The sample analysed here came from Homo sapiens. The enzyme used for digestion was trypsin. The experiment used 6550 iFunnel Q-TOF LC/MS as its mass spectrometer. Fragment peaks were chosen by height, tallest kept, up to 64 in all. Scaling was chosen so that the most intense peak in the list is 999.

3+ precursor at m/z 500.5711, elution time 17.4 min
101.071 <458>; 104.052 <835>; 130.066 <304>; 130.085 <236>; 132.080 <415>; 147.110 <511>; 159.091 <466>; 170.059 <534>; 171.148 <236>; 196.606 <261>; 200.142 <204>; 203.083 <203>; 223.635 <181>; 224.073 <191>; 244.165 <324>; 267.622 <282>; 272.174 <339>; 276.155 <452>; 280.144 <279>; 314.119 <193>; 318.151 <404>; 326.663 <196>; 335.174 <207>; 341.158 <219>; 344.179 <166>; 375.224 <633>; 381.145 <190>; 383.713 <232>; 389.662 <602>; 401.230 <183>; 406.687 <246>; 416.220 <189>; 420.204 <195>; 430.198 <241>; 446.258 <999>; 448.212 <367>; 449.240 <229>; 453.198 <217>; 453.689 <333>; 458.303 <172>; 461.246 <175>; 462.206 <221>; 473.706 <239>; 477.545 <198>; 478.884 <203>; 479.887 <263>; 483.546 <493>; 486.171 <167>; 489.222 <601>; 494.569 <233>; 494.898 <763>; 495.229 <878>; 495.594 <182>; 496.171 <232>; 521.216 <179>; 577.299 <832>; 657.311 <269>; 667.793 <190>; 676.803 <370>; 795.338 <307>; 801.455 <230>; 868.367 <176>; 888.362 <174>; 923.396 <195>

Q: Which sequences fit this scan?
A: WLHNEDQMAVEK
How sure: high, 99%

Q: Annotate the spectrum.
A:
ion	m/z
y1	147.11
y2	276.16
y3	375.22
y4	446.26
y4²⁺	223.64
y5	577.30
y11²⁺	657.31
b6	795.34
b7	923.40
b7²⁺	462.21
y1-NH3	130.09
y2-NH3²⁺	130.07
y5-H2O²⁺	280.14
y6-H2O²⁺	344.18
b4-NH3²⁺	267.62
b6-NH3²⁺	389.66
b7-H2O²⁺	453.20
b7-NH3²⁺	453.69
a2	272.17
p-H2O³⁺	494.57
p-NH3³⁺	494.90
int. MA	203.08
immonium Q	101.07
immonium M	104.05
immonium W	159.09
p-NH3³⁺ 13C	495.23

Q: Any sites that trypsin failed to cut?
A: No missed cleavages.

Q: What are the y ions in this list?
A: y1, y2, y3, y4, y5 and y11.

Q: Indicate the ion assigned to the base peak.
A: You are looking at y4 at m/z 446.258, which corresponds to the last 4 residues (AVEK), charge 1+.